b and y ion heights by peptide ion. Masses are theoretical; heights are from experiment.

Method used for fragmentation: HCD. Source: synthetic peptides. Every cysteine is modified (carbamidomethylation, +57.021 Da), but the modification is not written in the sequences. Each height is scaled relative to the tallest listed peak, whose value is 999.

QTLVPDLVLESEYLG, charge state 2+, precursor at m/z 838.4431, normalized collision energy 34
m/z=189.123, I=664 <y2>
m/z=230.114, I=687 <b2>
m/z=343.198, I=647 <b3>
m/z=442.266, I=630 <b4>
m/z=767.430, I=718 <b7>
m/z=866.498, I=999 <b8>

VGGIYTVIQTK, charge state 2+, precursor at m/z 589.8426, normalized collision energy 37
m/z=147.113, I=89 <y1>
m/z=157.097, I=417 <b2>
m/z=214.119, I=999 <b3>
m/z=248.160, I=352 <y2>
m/z=327.203, I=93 <b4>
m/z=376.219, I=382 <y3>
m/z=426.745, I=5 <y7(2+)>
m/z=489.303, I=545 <y4>
m/z=588.372, I=251 <y5>
m/z=591.314, I=41 <b6>
m/z=689.419, I=387 <y6>
m/z=852.483, I=443 <y7>
m/z=965.567, I=18 <y8>
m/z=1022.588, I=40 <y9>
m/z=1079.609, I=121 <y10>

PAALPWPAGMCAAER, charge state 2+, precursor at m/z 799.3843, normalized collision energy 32
m/z=169.097, I=171 <b2>
m/z=175.119, I=46 <y1>
m/z=240.134, I=813 <b3>
m/z=353.218, I=181 <b4>
m/z=446.236, I=10 <y4>
m/z=450.271, I=43 <b5>
m/z=481.713, I=97 <y9(2+)>
m/z=574.752, I=21 <y10(2+)>
m/z=606.266, I=19 <y5>
m/z=623.279, I=39 <y11(2+)>
m/z=636.350, I=33 <b6>
m/z=679.821, I=28 <y12(2+)>
m/z=794.328, I=50 <y7>
m/z=865.365, I=35 <y8>
m/z=962.418, I=618 <y9>
m/z=1148.498, I=97 <y10>
m/z=1245.550, I=999 <y11>
m/z=1358.634, I=35 <y12>
m/z=1429.672, I=22 <y13>

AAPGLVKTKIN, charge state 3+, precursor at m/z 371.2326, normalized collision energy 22
m/z=133.061, I=22 <y1>
m/z=143.081, I=159 <b2>
m/z=238.147, I=3 <y4(2+)>
m/z=246.145, I=12 <y2>
m/z=302.195, I=3 <y5(2+)>
m/z=351.729, I=3 <y6(2+)>
m/z=374.240, I=5 <y3>
m/z=408.271, I=14 <y7(2+)>
m/z=436.782, I=53 <y8(2+)>
m/z=475.287, I=22 <y4>
m/z=485.308, I=999 <y9(2+)>
m/z=520.827, I=69 <y10(2+)>
m/z=603.382, I=22 <y5>
m/z=702.451, I=14 <y6>
m/z=815.535, I=4 <y7>
m/z=872.556, I=8 <y8>